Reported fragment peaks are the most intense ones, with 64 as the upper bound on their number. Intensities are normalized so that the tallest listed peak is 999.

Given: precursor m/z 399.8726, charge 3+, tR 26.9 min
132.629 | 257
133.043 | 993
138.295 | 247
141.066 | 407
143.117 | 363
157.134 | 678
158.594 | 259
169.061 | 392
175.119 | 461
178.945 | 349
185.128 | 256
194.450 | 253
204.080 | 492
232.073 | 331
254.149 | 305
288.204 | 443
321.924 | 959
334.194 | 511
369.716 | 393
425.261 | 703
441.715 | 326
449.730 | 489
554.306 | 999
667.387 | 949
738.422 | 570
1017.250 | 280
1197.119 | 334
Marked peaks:
y1 +R	175.119
y2 +I	288.204
y3 +H	425.261
y4 +E	554.306
y5 +L	667.387
y5++	334.194
y6 +A	738.422
y6++	369.716
y7++ +C(+57.02)	449.730
b2-H2O	169.061
int AL-CO	157.134
int AL	185.128
int C(+57.02)A-CO	204.080
int C(+57.02)A	232.073
immonium C(cam)	133.043
Match: EGIC(+57.02)ALEHIR (near certain)
Modified residues: carbamidomethylation on C4
Molecular formula: C50H84N16O16S
Calculated mass: 1196.5972 Da
Intensity explained: 67%
Cleavages seen: 7 of 9
Measured neutral mass: 1196.596 Da
Order taken from the database: E1-I3

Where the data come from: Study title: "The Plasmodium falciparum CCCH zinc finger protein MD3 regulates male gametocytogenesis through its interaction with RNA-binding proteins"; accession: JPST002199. The sample: organism: Plasmodium falciparum. Proteolytic enzyme: trypsin. Fragmentation was done with HCD.